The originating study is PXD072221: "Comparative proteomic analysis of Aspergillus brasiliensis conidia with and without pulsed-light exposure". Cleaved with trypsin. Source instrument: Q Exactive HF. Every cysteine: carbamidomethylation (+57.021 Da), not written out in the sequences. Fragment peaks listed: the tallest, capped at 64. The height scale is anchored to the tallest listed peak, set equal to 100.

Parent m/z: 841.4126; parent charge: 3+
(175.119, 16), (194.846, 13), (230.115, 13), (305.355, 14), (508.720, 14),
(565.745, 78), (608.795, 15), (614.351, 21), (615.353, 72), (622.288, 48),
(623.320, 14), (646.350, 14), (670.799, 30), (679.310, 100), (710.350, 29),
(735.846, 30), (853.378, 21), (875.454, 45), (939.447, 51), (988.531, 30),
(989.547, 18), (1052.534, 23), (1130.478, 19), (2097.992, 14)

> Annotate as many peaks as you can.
{"175.119": "y1+ +R", "710.350": "y6+", "939.447": "y8+ +TQ", "1052.534": "y9+ +I", "623.320": "b5+", "853.378": "b7+ +DD", "508.720": "b8++ +Y", "1130.478": "b9+ +N", "565.745": "b9++", "622.288": "b10++ +L", "679.310": "b11++ +N", "735.846": "b12++ +I", "646.350": "y6-CH4SO+", "875.454": "y8-CH4SO+", "988.531": "y9-CH4SO+", "670.799": "b11-NH3++"}

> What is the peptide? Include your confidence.
RESLHDDYNLNIITQTTSM(+15.99)VR (secure, 99%)

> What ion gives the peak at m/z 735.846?
The m/z 735.846 peak is b12++, meaning the first 12 residues (RESLHDDYNLNI), charge 2+.

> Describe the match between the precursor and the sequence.
Taking 841.4150 as the calculated m/z, the error equals -2.8 ppm.